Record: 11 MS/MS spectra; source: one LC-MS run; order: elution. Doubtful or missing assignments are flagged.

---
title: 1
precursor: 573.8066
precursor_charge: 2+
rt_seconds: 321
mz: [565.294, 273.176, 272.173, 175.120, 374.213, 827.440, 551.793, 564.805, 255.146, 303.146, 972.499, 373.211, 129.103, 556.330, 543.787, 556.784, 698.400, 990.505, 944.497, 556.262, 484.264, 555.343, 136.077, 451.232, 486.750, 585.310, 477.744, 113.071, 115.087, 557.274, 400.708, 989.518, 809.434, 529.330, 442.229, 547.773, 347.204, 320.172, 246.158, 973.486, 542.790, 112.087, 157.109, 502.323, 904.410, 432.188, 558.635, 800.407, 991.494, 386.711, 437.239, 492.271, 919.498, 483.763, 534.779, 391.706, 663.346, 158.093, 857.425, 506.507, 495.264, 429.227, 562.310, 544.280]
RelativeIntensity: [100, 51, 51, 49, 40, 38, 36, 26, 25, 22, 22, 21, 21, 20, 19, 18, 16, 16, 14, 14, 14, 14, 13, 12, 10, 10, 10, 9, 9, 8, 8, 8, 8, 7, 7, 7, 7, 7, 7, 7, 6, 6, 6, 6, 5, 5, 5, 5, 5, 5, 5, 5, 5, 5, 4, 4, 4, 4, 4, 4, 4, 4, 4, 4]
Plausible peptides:
1. YRELTHTAR, probability 0.99
Assigned peaks: [(565.29, "parent-NH3++"), (175.12, "y1"), (827.44, "y7"), (564.81, "parent-H2O++"), (303.15, "b2-NH3"), (972.50, "b8"), (698.40, "y6"), (944.50, "a8"), (484.26, "y4"), (136.08, "immonium Y"), (451.23, "b7++"), (486.75, "b8++"), (585.31, "y5"), (477.74, "b8-H2O++"), (400.71, "b6++"), (809.43, "y7-H2O"), (442.23, "b7-H2O++"), (347.20, "y3"), (320.17, "b2"), (246.16, "y2"), (112.09, "immonium R-NH3"), (157.11, "y1-H2O"), (432.19, "b3-NH3"), (800.41, "b6"), (492.27, "y8++"), (483.76, "y8-NH3++"), (391.71, "b6-H2O++"), (663.35, "b5"), (158.09, "y1-NH3"), (544.28, "b4-H2O")]

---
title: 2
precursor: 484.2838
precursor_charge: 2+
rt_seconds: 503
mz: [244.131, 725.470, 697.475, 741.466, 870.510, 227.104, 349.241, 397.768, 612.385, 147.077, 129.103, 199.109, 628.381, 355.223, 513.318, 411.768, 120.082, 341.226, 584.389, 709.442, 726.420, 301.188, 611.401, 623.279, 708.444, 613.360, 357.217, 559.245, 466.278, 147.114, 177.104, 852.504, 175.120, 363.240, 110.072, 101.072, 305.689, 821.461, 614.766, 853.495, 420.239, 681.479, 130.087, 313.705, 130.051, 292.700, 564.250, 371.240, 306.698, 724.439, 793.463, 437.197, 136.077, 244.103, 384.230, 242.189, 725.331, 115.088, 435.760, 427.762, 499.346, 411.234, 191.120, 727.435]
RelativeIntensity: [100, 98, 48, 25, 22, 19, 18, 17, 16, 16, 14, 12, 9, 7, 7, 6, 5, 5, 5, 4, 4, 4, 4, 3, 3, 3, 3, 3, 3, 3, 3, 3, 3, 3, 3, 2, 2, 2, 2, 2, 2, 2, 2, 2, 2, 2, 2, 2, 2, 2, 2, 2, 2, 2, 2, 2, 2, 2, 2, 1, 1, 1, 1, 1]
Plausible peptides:
1. PEIERPVK, probability 0.95
Assigned peaks: [(741.47, "y6"), (870.51, "y7"), (227.10, "b2"), (129.10, "y1-H2O"), (199.11, "a2"), (628.38, "y5"), (147.11, "y1"), (852.50, "y7-H2O"), (305.69, "y5-H2O++"), (821.46, "b7"), (853.50, "y7-NH3"), (130.09, "y1-NH3"), (371.24, "y6++"), (724.44, "y6-NH3"), (793.46, "a7"), (435.76, "y7++"), (499.35, "y4"), (411.23, "b7++")]

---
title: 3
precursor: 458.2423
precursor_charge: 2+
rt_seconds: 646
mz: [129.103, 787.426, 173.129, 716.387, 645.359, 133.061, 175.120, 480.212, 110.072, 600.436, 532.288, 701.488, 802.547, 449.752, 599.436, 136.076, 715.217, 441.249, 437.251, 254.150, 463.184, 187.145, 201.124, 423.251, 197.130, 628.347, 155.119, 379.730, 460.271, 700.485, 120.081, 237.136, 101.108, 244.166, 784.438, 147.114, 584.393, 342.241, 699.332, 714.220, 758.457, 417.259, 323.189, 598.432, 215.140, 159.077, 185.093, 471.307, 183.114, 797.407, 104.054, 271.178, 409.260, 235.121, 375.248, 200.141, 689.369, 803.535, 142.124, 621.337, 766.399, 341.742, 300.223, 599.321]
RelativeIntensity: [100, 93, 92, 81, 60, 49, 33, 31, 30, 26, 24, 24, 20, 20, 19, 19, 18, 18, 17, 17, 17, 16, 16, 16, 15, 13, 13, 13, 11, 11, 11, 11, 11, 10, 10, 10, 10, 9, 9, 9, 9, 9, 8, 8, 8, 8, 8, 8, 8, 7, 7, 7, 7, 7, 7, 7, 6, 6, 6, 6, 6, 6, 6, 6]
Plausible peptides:
1. MGVVEPQR, probability 0.35
2. something else, probability 0.65
Assigned peaks: [(175.12, "y1"), (628.35, "y5"), (784.44, "y7"), (104.05, "immonium M")]

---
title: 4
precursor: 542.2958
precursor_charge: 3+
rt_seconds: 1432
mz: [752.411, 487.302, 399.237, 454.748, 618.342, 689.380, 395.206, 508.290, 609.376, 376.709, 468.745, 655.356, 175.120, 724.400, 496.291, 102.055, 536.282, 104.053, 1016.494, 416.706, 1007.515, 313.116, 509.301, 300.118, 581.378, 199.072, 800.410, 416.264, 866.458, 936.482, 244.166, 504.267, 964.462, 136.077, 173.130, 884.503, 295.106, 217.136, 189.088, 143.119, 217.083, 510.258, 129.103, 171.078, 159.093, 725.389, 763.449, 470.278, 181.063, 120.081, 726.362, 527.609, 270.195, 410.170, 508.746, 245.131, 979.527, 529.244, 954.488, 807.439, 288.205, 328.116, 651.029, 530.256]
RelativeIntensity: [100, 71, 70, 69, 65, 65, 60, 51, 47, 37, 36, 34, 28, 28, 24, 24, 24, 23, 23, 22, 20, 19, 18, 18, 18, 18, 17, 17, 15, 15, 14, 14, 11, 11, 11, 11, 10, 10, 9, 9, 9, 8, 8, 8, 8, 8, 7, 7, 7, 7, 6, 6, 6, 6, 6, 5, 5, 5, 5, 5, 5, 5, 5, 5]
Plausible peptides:
1. RIEPLDTE[Dehydrated]AMAQIR, probability 0.50
2. RIEPLDT[Dehydrated]EAMAQIR, probability 0.35
The doubt is over which residue is modified.
Assigned peaks, assuming the first: [(487.30, "y4"), (399.24, "b3"), (618.34, "y5"), (689.38, "y6"), (609.38, "b5"), (468.75, "b8++"), (175.12, "y1"), (724.40, "b6"), (496.29, "b4"), (102.06, "immonium E"), (536.28, "parent-H2O+++"), (104.05, "immonium M"), (1016.49, "y9"), (1007.52, "b9"), (581.38, "a5"), (199.07, "int DT-H2O"), (800.41, "y7"), (416.26, "y3"), (936.48, "b8"), (504.27, "b9++"), (189.09, "int DT-CO"), (217.08, "int DT"), (470.28, "y4-NH3"), (726.36, "y13-NH3++"), (270.20, "b2"), (508.75, "y9++"), (979.53, "a9"), (807.44, "b7-H2O"), (288.21, "y2"), (328.12, "int DTE[Dehydrated]")]

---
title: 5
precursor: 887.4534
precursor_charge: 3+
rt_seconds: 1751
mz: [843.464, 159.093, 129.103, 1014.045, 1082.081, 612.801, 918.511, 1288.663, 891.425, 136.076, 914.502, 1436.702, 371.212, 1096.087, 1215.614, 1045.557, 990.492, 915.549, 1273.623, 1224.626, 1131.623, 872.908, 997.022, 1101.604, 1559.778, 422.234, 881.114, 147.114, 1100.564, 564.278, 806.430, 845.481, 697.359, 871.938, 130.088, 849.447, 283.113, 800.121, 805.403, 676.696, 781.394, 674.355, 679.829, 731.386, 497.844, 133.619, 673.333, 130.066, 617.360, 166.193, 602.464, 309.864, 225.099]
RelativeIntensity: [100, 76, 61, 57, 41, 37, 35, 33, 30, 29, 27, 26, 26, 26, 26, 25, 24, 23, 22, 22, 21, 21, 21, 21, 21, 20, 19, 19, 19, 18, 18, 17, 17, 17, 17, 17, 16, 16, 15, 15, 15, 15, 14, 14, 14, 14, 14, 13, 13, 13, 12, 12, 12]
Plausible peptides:
1. VDLVAREVYGADGVDWAPEAEAKAK at M+1, probability 0.90
Assigned peaks: [(843.46, "y8"), (159.09, "immonium W"), (129.10, "y1-H2O"), (1288.66, "b12"), (136.08, "immonium Y"), (914.50, "y9"), (1215.61, "y11"), (1045.56, "b9"), (1559.78, "b15"), (422.23, "y8++"), (881.11, "parent-H2O+++"), (147.11, "y1"), (1100.56, "y10"), (130.09, "y1-NH3"), (673.33, "b13++"), (617.36, "y6")]

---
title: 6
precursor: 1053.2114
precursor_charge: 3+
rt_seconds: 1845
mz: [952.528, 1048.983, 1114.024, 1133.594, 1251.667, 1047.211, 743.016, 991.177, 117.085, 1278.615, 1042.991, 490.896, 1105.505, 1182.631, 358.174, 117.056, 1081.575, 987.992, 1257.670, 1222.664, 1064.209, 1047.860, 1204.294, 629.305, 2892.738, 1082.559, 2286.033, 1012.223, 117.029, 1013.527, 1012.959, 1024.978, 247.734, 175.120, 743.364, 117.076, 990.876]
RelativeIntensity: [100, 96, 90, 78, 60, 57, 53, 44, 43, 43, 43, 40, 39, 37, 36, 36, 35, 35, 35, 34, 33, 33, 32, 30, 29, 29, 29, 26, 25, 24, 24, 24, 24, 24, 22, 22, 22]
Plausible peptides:
1. ADDTLETAKNRLAVYNAQTEPLIQYYR at M+1, probability 0.60
2. something else, probability 0.40
Assigned peaks: [(952.53, "y7"), (1047.21, "parent-NH3+++"), (1182.63, "y9"), (1081.58, "y8"), (987.99, "b18++"), (629.31, "y4"), (175.12, "y1")]

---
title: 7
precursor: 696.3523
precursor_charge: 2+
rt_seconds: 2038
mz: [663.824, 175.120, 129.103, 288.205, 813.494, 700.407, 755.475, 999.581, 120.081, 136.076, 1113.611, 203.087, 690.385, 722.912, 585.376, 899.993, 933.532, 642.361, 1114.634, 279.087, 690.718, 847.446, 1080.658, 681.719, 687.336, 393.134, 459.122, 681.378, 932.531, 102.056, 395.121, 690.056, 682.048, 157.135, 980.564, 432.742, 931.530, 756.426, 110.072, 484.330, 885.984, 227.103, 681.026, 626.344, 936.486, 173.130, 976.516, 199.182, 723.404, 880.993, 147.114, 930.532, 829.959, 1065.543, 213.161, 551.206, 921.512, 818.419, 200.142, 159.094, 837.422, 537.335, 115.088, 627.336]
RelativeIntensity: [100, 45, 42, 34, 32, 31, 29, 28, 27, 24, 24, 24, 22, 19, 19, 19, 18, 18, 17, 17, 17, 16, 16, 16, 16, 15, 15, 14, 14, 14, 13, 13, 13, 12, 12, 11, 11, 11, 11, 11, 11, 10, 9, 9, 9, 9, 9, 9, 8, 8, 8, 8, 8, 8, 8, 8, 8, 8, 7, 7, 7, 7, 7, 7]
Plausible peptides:
1. M[Oxidation]MNWLDTPVLR, probability 0.60
2. MM[Oxidation]NWLDTPVLR, probability 0.35
The doubt is over which residue is modified.
Assigned peaks, assuming the first: [(175.12, "y1"), (288.21, "y2"), (813.49, "y7"), (700.41, "y6"), (999.58, "y8"), (1113.61, "y9"), (585.38, "y5"), (279.09, "b2"), (687.34, "parent-H2O++"), (393.13, "b3"), (484.33, "y4"), (159.09, "immonium W")]

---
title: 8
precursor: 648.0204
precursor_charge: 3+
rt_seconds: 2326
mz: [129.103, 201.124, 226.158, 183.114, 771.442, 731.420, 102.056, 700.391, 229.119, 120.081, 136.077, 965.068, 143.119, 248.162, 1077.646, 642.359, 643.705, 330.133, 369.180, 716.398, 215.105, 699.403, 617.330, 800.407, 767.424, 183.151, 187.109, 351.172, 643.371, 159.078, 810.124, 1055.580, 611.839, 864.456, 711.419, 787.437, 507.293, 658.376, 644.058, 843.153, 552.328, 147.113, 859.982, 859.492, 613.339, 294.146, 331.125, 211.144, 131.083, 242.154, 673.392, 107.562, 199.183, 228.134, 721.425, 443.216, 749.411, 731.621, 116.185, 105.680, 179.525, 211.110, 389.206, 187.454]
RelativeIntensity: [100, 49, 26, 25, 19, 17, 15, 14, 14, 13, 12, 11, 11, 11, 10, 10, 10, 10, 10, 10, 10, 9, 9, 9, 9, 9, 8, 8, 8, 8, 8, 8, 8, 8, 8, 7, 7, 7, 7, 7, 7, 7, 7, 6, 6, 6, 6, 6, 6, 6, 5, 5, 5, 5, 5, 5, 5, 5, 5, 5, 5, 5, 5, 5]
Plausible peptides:
1. VDDLVKQLNEAVEQAAKA at M+1, probability 0.90
Assigned peaks: [(201.12, "y2-NH3"), (102.06, "immonium E"), (700.39, "y13++"), (330.13, "b3"), (716.40, "y7"), (215.11, "b2"), (617.33, "y6"), (187.11, "a2"), (787.44, "y8"), (443.22, "b4")]

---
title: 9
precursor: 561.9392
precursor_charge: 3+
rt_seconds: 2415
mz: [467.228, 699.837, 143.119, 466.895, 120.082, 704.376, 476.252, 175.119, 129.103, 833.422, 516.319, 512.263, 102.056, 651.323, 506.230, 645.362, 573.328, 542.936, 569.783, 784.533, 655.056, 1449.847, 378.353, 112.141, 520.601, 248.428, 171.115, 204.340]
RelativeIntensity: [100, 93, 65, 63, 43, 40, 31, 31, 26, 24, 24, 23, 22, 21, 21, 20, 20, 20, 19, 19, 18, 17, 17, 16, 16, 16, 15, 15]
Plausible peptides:
1. GLDPYDINIEELVR + a calcium ion in place of two protons (+37.947 Da) (site open), probability 0.40
2. something else, probability 0.60
Assigned peaks: [(467.23, "y11+++ isotope"), (699.84, "y11++"), (143.12, "a2"), (466.90, "y11+++"), (175.12, "y1"), (516.32, "y4"), (512.26, "y8++"), (102.06, "immonium E"), (651.32, "y10++"), (506.23, "int YDIN"), (542.94, "y13+++"), (569.78, "y9++"), (171.12, "b2")]

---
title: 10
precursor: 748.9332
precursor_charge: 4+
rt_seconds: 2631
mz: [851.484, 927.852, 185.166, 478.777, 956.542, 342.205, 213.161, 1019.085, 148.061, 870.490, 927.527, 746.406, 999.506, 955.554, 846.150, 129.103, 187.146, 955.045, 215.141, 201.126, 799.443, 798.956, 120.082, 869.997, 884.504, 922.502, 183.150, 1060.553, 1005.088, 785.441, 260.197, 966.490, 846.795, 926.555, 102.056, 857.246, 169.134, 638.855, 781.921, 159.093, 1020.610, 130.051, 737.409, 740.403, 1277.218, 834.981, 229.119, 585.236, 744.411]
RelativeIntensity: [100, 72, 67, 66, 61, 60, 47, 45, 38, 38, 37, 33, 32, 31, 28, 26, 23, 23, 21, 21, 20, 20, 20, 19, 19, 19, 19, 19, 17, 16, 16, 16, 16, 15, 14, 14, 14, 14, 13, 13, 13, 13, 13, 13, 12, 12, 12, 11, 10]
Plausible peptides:
1. IVEVPVGEALIGRVVNALGQPIDGKGEIK, carrying a sodium ion in place of a proton (+21.982 Da) at an undetermined site, probability 0.40
2. something else, probability 0.60
Assigned peaks: [(851.48, "y25+++"), (185.17, "a2"), (478.78, "y9++"), (956.54, "y9"), (342.21, "b3"), (213.16, "b2"), (1019.09, "b20++"), (927.53, "y27+++"), (746.41, "y7"), (955.55, "b19++ isotope"), (129.10, "y1-H2O"), (955.05, "b19++"), (201.13, "int VE-CO"), (870.00, "b17++"), (884.50, "y26+++"), (260.20, "y2"), (926.56, "b18++"), (102.06, "immonium E"), (229.12, "int VE")]

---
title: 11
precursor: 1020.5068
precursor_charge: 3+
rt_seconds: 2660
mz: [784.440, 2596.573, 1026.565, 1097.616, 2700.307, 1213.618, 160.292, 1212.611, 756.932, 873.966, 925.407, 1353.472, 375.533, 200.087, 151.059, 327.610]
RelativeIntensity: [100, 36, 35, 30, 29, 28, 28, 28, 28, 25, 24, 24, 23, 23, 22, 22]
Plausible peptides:
1. GSGMIHPNMGTMLGFLTTDAEIPAAELQR at M+1, probability 0.60
2. something else, probability 0.40
Assigned peaks: [(784.44, "y7"), (1026.57, "y9"), (1097.62, "y10"), (1213.62, "y11 isotope"), (1212.61, "y11"), (925.41, "b9")]

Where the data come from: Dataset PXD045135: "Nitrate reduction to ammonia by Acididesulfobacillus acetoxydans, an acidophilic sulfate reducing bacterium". Sample source (organism): Acididesulfobacillus acetoxydans. Recorded for this sample: strain: DSM 29876; material: cells; medium: anoxic basal medium with glycerol and yeast extract; time: mid-exponential phase; treatment: sulfate as electron acceptor (20 mM sulfate). enzyme=trypsin. Fragmentation: HCD; instrument: Orbitrap Exploris 480.